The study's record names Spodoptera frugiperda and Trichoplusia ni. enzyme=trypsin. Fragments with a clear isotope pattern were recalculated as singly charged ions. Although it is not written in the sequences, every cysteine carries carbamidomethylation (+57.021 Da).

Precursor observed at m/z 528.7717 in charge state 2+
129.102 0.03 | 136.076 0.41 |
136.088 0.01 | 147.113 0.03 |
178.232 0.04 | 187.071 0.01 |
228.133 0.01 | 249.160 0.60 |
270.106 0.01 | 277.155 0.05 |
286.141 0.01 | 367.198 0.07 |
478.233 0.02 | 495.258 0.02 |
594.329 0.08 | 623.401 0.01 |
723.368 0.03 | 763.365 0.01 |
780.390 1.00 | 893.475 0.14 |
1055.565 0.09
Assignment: YIGEVQGYK (99%)
Calculated monoisotopic mass: 1055.5288 Da
Precursor mass error: +0.1 ppm
Bond coverage: 7 of 8
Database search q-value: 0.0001
Source protein: Tubulin-specific chaperone E (LOC113506772, A0A7E5WX43)
Residues: 48-56
Species: Trichoplusia ni
Measured neutral mass: 1055.529 Da
Matched peaks: 129.102 (y1-18); 136.076 (Imm-Y); 147.113 (y1); 187.071 (int(GE)); 228.133 (int(VQ)); 249.160 (a2); 277.155 (b2); 286.141 (int(GEV)); 367.198 (y3); 478.233 (y4-17); 495.258 (y4); 594.329 (y5); 723.368 (y6); 763.365 (y7-17); 780.390 (y7); 893.475 (y8)